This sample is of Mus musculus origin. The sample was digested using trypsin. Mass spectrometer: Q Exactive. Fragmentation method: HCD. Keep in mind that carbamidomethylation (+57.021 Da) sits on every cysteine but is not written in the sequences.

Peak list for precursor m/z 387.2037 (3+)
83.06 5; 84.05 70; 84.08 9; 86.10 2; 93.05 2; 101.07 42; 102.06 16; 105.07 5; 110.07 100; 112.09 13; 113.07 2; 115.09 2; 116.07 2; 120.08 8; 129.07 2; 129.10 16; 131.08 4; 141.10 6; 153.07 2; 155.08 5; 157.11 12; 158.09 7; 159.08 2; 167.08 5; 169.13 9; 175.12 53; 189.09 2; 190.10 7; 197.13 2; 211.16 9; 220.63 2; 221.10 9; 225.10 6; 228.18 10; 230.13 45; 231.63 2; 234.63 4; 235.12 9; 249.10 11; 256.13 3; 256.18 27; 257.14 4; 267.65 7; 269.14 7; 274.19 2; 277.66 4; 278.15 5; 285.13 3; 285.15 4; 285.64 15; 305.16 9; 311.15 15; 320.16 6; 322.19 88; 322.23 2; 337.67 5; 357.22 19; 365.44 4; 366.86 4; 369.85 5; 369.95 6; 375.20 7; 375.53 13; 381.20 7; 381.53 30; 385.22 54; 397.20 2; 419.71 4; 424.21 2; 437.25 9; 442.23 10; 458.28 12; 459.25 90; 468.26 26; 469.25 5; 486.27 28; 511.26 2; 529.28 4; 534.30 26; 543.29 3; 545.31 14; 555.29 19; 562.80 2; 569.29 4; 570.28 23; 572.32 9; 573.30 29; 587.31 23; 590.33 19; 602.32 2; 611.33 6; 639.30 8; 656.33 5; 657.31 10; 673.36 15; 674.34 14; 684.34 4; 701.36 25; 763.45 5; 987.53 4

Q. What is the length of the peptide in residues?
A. It contains 9 residues.

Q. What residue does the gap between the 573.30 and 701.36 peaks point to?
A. Subtraction gives 128.06, which matches the residue mass of glutamine (Q) (128.06).

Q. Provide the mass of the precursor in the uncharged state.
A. Taking the proton mass 1.00728 off the m/z and then multiplying by 3 gives 1158.589 Da.

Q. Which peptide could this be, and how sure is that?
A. {"RVETSQHFR": "99%"}

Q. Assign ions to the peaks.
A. [(110.07, "immonium H"), (459.25, "y3"), (322.19, "y2"), (84.05, "immonium E-H2O"), (385.22, "b3"), (175.12, "y1"), (230.13, "y3^2"), (101.07, "immonium Q"), (381.53, "precursor-NH3^3"), (573.30, "b5"), (486.27, "b4"), (256.18, "b2"), (468.26, "b4-H2O"), (701.36, "b6"), (570.28, "y4-NH3"), (587.31, "y4"), (555.29, "b5-H2O"), (357.22, "a3"), (102.06, "immonium E"), (673.36, "a6"), (285.64, "y4-NH3^2"), (674.34, "y5"), (545.31, "a5"), (112.09, "immonium R-NH3"), (157.11, "y1-H2O"), (458.28, "a4"), (657.31, "y5-NH3"), (228.18, "a2"), (305.16, "y2-NH3"), (120.08, "immonium F"), (381.20, "precursor-H2O^3"), (158.09, "y1-NH3"), (278.15, "b5-H2O^2"), (337.67, "y5^2"), (656.33, "y5-H2O"), (419.71, "b7^2"), (234.63, "b4-H2O^2"), (684.34, "b6-NH3"), (569.29, "y4-H2O"), (189.09, "TS internal")]

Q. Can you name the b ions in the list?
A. b2, b3, b4, b5, b6 and b7.

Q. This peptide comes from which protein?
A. Lamina-associated polypeptide 2, isoforms beta/delta/epsilon/gamma (Tmpo, Q61029), residues 260 to 268.

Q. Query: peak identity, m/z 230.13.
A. For m/z 230.13, the assignment is y3^2: the last 3 residues (HFR), charge 2+.

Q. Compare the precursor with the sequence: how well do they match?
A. From the calculated m/z, 387.2037, an error of -0.1 ppm follows.